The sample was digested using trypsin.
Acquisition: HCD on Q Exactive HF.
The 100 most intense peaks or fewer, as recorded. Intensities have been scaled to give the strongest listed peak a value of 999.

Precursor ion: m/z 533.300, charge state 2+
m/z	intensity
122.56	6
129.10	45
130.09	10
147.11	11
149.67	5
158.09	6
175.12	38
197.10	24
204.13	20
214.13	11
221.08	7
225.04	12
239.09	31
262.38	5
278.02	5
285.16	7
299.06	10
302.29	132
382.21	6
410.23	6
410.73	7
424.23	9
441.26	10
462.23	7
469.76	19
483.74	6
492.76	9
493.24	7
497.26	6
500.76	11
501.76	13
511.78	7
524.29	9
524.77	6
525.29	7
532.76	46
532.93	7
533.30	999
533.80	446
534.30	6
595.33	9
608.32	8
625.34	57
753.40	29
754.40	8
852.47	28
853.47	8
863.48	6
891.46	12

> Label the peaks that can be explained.
158.09  y1-17
175.12  y1
197.10  b2-17
214.13  b2
382.21  b9^2
410.73  b10^2
424.23  b5-17
441.26  b5
524.29  precursor-18^2
533.30  precursor^2
533.80  precursor^2+i
534.30  precursor^2+2i
595.33  b7
608.32  y7-17
625.34  y7
753.40  y9
754.40  y9+i
852.47  y10
853.47  y10+i
891.46  b11

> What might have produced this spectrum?
- GRVGAPGPAGAR - confident, 99%

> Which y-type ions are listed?
y1, y7, y9 and y10.